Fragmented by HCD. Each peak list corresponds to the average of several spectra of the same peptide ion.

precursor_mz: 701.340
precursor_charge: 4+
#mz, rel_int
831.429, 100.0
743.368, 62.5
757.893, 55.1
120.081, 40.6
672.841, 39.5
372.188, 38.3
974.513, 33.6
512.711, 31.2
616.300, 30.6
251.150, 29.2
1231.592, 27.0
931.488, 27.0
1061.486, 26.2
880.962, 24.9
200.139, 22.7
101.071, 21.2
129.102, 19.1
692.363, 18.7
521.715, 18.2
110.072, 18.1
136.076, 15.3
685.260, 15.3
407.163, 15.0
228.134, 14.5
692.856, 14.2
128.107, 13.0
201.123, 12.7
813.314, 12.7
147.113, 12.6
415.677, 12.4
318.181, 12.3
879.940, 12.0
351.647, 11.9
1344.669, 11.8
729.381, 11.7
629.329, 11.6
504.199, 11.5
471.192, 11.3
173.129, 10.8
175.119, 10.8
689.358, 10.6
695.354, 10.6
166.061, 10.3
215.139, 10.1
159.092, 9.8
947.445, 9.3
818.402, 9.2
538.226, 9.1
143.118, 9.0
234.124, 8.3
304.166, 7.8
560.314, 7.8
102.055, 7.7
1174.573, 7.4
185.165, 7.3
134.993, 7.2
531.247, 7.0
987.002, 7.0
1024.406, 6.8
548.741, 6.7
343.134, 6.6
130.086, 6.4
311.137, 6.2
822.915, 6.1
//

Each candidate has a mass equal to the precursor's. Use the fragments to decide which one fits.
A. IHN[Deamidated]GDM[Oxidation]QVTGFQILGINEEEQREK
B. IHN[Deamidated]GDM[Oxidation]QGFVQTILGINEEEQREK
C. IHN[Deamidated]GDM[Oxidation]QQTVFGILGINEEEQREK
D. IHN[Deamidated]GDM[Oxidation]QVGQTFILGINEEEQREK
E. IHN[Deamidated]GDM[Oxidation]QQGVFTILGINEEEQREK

C fits best.

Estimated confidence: confident
Fragment annotation:
147.113  y1
560.314  y4
689.358  y5
818.402  y6
947.445  y7
1061.486  y8
531.247  y8^2
1174.573  y9
1231.592  y10
616.300  y10^2
1344.669  y11
672.841  y11^2
729.381  y12^2
757.893  y13^2
831.429  y14^2
880.962  y15^2
931.488  y16^2
251.150  b2
538.226  b5
685.260  b6
343.134  b6^2
813.314  b7
407.163  b7^2
471.192  b8^2
521.715  b9^2
129.102  y1-18
130.086  y1-17
822.915  y14-17^2
987.002  y17-17^2
1024.406  b9-18
512.711  b9-18^2
173.129  internal-TV-28
200.139  internal-IN-28
201.123  internal-TV
228.134  internal-IN
304.166  internal-VFG
318.181  internal-FGI
101.071  Q immonium
102.055  E immonium
110.072  H immonium
120.081  F immonium